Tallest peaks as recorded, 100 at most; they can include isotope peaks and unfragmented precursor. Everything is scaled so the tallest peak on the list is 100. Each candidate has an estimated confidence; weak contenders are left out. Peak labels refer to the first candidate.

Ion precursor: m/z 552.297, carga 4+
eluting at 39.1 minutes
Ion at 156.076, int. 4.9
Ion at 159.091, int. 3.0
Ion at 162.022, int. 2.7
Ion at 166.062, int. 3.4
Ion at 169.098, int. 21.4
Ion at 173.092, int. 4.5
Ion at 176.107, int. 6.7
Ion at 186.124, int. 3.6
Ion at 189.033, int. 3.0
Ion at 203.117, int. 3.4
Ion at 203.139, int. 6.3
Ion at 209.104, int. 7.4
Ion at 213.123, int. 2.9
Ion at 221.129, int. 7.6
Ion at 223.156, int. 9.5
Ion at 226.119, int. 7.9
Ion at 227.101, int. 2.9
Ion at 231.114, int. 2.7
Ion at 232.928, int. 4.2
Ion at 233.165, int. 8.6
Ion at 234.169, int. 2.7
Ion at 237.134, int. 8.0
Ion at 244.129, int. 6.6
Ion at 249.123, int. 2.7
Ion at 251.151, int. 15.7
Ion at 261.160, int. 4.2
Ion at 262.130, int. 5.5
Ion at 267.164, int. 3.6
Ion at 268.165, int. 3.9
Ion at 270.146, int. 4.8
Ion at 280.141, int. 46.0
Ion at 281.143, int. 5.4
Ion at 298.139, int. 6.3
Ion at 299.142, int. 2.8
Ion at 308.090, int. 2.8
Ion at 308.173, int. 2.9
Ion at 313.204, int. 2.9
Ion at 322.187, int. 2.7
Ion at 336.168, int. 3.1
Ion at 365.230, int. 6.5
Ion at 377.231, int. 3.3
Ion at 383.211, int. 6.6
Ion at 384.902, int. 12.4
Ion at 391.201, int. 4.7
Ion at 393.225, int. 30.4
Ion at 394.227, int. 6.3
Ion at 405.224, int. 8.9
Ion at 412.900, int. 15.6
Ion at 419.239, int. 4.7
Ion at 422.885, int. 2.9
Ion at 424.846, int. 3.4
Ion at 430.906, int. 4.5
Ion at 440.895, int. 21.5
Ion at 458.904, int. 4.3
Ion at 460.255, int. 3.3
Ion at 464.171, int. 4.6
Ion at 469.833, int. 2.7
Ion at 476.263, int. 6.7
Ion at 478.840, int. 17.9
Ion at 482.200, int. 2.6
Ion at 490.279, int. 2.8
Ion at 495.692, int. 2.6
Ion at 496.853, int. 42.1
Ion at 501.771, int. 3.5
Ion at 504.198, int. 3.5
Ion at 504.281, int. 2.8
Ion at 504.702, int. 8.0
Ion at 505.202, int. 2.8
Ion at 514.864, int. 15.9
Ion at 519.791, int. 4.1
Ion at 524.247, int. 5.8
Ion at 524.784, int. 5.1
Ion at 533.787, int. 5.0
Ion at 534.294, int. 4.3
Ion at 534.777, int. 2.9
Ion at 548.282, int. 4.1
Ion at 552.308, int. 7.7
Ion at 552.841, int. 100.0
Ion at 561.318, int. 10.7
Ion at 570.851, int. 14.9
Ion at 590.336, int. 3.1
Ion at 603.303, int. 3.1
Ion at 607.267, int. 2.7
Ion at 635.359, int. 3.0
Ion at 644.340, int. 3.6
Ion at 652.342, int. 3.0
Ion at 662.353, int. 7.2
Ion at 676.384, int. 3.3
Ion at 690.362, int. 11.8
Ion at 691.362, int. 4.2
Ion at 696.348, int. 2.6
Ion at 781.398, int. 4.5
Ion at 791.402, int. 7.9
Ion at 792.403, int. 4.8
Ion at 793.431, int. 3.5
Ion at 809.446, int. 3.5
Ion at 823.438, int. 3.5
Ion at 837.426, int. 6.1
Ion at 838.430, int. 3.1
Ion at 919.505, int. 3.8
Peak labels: 203.14 is y2 +LA | 823.44 is y15++ | 280.14 is b3 +AAH | 393.23 is b4 +L | 490.28 is b5 +P | 561.32 is b6 +A | 690.36 is b7 +E | 837.43 is b8 +F | 262.13 is b3-H2O | 365.23 is a4 | 268.17 is int PAV | 270.15 is int TPA | 298.14 is int PAE | 308.17 is int AVH | 322.19 is int AHL | 391.20 is int DKF | 405.22 is int PAVH | 419.24 is int AHLP | 476.26 is int PAVHA | 504.28 is int LDKF | 281.14 is b3 isotope | 299.14 is int PAE isotope | 394.23 is b4 isotope | 691.36 is b7 isotope | 838.43 is b8 isotope
Putative peptide: AAHLPAEFTPAVHASLDKFLA
Match probability: 90%
Also possible: none
PTMs: none
Elemental formula: C103H156N26O28
Theoretical neutral mass: 2205.1582 Da
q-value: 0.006
From protein: Hemoglobin subunit alpha (HBA1, P69905)
Location: 111-131
Organism: Homo sapiens
Measured neutral mass: 2205.159 Da
Residues the ladder does not order: A1-H3, T9-F19, L20-A21

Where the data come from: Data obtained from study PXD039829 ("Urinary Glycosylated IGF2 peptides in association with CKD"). Sample species: Homo sapiens. Recorded for this sample: material: urine; method: CE-MS/MS, Orbitrap Velos, positive mode, HCD. The analysis was done without digesting the sample with a protease.